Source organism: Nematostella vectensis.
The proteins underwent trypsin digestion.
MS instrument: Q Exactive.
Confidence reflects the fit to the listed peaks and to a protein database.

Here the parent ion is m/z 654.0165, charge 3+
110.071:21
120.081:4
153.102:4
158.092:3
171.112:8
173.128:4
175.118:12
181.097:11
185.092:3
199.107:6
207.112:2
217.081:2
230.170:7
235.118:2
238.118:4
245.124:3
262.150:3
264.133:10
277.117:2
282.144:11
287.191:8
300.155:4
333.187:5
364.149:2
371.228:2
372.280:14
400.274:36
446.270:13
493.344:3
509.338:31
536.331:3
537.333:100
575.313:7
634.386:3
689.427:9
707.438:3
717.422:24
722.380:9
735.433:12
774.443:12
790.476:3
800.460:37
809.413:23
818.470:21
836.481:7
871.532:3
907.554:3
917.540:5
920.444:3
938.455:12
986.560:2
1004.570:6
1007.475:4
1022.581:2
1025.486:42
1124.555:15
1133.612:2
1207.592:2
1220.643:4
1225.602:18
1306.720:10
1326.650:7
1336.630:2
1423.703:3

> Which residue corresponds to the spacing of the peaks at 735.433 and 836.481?
The interval measures 101.048 and matches threonine (T), residue mass 101.048.

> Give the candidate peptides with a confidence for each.
- [TMT6plex]-GIHPTTVSESFELASR (99%)

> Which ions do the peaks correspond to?
* 175.118 = y1
* 262.150 = y2
* 333.187 = y3
* 446.270 = y4
* 575.313 = y5
* 722.380 = y6
* 809.413 = y7
* 938.455 = y8
* 1025.486 = y9
* 1124.555 = y10
* 1225.602 = y11
* 1326.650 = y12
* 1423.703 = y13
* 287.191 = b1
* 400.274 = b2
* 537.333 = b3
* 634.386 = b4
* 735.433 = b5
* 836.481 = b6
* 1022.581 = b8
* 158.092 = y1-NH3
* 245.124 = y2-NH3
* 920.444 = y8-H2O
* 1007.475 = y9-H2O
* 1207.592 = y11-H2O
* 717.422 = b5-H2O
* 818.470 = b6-H2O
* 917.540 = b7-H2O
* 1004.570 = b8-H2O
* 1133.612 = b9-H2O
* 1220.643 = b10-H2O
* 372.280 = a2
* 509.338 = a3
* 707.438 = a5
* 171.112 = internal PT-CO
* 181.097 = internal PT-H2O
* 199.107 = internal PT
* 217.081 = internal SE
* 235.118 = internal HP
* 277.117 = internal FE
* 282.144 = internal PTT-H2O
* 300.155 = internal PTT
* 364.149 = internal ESF
* 110.071 = imm(H)
* 120.081 = imm(F)
* 230.170 = tag ion

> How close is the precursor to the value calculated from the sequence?
Theoretical m/z 654.0161; mass error +0.6 ppm.